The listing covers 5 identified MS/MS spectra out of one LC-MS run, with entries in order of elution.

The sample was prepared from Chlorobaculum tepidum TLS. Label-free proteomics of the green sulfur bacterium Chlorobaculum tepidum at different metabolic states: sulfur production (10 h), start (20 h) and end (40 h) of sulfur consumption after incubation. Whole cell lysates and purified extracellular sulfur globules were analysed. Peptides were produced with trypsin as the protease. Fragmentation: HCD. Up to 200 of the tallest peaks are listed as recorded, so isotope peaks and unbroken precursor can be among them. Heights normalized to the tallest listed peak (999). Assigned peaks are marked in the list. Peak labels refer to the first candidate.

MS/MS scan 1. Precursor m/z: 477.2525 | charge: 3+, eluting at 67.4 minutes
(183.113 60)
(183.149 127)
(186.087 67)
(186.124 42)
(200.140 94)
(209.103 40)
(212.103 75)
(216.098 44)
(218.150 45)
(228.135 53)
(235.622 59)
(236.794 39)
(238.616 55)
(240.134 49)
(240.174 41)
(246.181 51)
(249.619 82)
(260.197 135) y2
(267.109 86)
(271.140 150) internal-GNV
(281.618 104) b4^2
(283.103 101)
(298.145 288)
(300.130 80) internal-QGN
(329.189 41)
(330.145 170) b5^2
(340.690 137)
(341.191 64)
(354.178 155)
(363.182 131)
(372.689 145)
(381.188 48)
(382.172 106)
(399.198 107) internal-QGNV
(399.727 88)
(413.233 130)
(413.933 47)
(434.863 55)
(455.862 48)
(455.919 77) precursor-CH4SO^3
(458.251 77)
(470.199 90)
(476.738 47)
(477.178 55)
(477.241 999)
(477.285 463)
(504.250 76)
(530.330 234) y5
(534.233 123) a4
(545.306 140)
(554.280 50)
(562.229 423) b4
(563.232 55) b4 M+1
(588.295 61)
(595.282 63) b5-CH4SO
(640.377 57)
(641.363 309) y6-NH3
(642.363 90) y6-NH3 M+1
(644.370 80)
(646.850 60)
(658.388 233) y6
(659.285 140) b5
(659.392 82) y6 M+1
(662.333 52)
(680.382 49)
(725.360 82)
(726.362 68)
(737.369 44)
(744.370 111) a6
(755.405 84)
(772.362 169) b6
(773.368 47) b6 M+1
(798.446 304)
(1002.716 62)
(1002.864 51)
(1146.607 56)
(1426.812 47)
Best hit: M(+15.99)EREPIQGNVLK (high, 90%)
Error: -2.7 ppm | Bond coverage: 5 of 11 | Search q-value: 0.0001 | Organism: Chlorobaculum tepidum | Measured neutral mass: 1428.736 Da

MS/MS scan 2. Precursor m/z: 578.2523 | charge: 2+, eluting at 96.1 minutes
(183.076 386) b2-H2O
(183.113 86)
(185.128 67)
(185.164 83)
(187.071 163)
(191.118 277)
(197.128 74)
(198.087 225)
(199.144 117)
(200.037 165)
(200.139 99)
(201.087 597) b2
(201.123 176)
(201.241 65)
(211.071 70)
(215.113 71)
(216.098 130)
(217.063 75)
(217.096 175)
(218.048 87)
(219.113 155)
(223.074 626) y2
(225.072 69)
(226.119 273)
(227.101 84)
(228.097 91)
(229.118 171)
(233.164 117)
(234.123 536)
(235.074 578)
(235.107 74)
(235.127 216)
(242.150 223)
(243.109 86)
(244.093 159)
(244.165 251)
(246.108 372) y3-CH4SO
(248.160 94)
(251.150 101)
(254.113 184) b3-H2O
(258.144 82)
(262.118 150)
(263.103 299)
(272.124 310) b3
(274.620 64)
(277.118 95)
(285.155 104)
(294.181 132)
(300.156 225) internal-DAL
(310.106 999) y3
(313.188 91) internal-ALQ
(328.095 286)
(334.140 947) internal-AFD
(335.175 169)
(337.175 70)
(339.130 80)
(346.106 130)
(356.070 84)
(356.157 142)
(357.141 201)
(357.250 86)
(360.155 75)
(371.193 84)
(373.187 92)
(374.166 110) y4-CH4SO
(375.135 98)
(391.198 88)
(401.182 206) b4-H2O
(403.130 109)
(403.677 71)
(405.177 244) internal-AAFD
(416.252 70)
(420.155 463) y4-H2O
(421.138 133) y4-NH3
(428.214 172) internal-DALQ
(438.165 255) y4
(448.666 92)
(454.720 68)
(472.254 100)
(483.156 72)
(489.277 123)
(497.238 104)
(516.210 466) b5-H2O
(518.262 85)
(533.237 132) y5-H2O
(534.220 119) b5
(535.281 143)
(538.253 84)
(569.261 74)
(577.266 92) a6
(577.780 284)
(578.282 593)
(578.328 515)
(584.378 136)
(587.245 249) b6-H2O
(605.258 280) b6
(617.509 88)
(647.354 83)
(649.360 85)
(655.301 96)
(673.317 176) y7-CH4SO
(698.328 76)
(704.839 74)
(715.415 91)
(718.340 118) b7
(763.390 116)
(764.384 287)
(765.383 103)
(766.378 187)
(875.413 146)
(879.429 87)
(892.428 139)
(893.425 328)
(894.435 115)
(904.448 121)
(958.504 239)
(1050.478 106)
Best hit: EAAFDALQSM(+15.99)G (very high, 99%)
Error: -1.2 ppm | Bond coverage: 7 of 10 | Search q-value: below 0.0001 | Organism: Chlorobaculum tepidum | Measured neutral mass: 1154.490 Da
Likely interfering peptide: VVDQMVGALPK/2 at m/z 578.82, with b2 199.144, y2 244.165, y3 357.250, y6 584.378, y7 715.415, y9 958.504

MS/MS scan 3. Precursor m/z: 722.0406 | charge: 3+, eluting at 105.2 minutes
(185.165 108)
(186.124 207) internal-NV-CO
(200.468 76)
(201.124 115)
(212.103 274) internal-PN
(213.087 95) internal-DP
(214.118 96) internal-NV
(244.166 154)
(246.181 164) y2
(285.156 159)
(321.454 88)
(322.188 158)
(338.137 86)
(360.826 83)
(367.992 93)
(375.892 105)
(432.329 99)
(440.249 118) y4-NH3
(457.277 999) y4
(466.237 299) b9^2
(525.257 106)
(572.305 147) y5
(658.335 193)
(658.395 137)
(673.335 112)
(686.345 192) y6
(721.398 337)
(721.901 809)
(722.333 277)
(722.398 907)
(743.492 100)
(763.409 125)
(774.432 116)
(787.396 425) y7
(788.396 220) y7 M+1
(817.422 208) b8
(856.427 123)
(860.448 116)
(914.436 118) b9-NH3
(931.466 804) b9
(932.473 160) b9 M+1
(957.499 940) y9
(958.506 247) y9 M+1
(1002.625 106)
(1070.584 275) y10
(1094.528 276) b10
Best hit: KLVM(+15.99)AGSNNYLGLTNDPNVK (high, 90%)
Error: +0.3 ppm | Bond coverage: 9 of 19 | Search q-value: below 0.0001 | Organism: Chlorobaculum tepidum | Measured neutral mass: 2163.100 Da

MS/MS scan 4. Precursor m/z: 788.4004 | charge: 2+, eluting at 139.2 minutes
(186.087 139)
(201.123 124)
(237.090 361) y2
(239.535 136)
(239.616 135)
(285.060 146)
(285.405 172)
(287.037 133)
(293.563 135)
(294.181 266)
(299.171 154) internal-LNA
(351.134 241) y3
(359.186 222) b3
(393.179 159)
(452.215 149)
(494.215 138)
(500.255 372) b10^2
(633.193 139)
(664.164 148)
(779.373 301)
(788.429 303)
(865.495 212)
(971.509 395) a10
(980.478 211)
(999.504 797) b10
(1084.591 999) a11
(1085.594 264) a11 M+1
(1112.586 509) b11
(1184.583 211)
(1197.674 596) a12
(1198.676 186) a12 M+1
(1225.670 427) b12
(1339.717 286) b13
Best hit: AMRPSGTLNAIINAM(+15.99) (high, 90%)
Error: -2.9 ppm | Bond coverage: 5 of 14 | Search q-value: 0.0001 | Organism: Chlorobaculum tepidum | Measured neutral mass: 1574.786 Da

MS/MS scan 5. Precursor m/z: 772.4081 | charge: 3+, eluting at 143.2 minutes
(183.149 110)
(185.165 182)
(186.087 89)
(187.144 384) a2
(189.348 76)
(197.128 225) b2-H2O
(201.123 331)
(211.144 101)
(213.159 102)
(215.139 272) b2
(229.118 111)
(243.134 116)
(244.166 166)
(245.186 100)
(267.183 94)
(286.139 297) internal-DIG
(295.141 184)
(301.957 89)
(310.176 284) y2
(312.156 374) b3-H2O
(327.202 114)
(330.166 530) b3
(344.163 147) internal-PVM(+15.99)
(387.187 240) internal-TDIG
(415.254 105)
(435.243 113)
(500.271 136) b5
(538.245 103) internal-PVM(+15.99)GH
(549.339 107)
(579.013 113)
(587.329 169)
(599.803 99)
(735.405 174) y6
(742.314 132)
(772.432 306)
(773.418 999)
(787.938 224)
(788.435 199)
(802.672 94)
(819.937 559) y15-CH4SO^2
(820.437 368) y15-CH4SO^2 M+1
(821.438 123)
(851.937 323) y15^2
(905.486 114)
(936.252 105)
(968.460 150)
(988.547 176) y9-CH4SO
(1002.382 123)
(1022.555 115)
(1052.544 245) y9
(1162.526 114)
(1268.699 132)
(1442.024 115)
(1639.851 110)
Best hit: ITDIGIPVM(+15.99)GHLGLM(+15.99)PQSIYK (high, 90%)
Error: -1.7 ppm | Bond coverage: 7 of 20 | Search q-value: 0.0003 | Organism: Chlorobaculum tepidum | Measured neutral mass: 2314.202 Da